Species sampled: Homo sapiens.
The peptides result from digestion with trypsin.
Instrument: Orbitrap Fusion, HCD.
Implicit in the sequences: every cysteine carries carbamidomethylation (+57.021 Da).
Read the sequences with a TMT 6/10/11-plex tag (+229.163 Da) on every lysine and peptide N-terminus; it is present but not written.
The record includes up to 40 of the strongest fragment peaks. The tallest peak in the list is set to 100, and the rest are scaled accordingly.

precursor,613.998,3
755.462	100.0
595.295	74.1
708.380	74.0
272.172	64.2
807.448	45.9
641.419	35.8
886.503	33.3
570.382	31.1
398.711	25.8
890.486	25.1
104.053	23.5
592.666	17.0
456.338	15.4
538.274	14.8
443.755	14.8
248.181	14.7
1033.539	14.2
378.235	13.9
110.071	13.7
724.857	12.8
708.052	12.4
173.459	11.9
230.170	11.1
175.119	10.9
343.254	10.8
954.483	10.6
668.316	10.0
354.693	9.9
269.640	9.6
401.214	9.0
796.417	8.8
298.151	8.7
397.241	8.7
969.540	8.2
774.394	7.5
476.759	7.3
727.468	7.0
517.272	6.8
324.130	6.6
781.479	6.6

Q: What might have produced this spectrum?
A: LINANMM(+15.99)VLGHEPR
Reliability: almost certain, 99%
Alternatives: none

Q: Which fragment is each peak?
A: {"y1 +R": 175.119, "y2 +P": 272.172, "y3 +E": 401.214, "y4 +H": 538.274, "y4^2+": 269.640, "y5 +G": 595.295, "y5^2+": 298.151, "y6 +L": 708.380, "y6^2+": 354.693, "y7 +V": 807.448, "y8 +M(+15.99)": 954.483, "b1 +L": 343.254, "b2 +I": 456.338, "b3 +N": 570.382, "b4 +A": 641.419, "b5 +N": 755.462, "b6 +M": 886.503, "b7 +M(+15.99)": 1033.539, "y8-CH4SO": 890.486, "b7-CH4SO": 969.540, "a5": 727.468, "prec-CH4SO^3+": 592.666, "int. GHE": 324.130, "imm. M": 104.053, "imm. H": 110.071, "whole tag": 230.170}